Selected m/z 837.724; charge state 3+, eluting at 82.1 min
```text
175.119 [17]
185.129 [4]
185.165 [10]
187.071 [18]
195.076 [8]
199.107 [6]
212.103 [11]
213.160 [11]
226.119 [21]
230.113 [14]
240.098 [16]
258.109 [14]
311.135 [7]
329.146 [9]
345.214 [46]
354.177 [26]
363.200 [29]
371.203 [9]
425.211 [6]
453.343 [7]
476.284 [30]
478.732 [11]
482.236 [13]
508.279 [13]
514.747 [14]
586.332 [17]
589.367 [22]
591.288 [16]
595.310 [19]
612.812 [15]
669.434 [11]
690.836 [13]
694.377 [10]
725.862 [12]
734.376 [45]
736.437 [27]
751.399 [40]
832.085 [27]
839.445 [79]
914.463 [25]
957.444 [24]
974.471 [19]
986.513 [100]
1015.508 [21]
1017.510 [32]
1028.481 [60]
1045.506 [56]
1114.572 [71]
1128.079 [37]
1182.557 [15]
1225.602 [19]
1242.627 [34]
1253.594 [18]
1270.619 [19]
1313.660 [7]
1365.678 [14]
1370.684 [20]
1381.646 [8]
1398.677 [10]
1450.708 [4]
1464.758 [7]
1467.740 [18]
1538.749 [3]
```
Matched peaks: 345.214 (y3) | 508.279 (y4) | 595.310 (y5) | 694.377 (y6) | 751.399 (y7) | 914.463 (y8) | 1015.508 (y9) | 187.071 (b2) | 734.376 (y7-NH3)
Top candidate: DASQFEKDFLDAETYGVSYPTK
Conf.: 0.90
Modified residues: none
Intensity explained: 17%
Cleavages seen: 8 of 21
Organism: Mus musculus

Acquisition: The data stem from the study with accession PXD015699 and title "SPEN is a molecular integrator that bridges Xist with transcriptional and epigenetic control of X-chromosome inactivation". In terms of species, the sample is from Mus musculus. Conditions of this sample: material: nuclear extract; extract: GFP-trap immunoprecipitate. Digestion enzyme: trypsin. Data were collected with HCD fragmentation on Q Exactive HF-X.